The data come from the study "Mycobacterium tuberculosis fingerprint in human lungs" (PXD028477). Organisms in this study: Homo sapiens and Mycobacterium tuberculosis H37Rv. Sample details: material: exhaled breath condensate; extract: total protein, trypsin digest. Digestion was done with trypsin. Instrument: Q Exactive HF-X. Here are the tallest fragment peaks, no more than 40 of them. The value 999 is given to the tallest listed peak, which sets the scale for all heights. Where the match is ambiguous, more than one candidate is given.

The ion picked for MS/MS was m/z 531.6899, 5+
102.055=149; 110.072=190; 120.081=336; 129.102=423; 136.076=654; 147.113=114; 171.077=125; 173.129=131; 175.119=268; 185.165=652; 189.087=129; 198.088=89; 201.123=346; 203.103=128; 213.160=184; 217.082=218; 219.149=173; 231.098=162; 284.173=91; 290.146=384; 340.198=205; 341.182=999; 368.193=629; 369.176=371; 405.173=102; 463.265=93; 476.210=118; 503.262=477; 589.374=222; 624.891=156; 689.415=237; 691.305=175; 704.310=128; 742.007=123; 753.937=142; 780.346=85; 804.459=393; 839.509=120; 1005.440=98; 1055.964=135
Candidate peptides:
  VFSNGADLSGVTEEAPLKLSK(+57.02)AVHK (confidence 35%)
Observed mass: 2653.413 Da
Assigned peaks:
Imm-E: 102.06
Imm-H: 110.07
Imm-F: 120.08
y1-H2O: 129.10
y1: 147.11
a2: 219.15
y2: 284.17
y10 2+: 589.37
y11 2+: 624.89
y12 2+: 689.42
b7: 691.31
y13 2+: 753.94
y14 2+: 804.46
y7: 839.51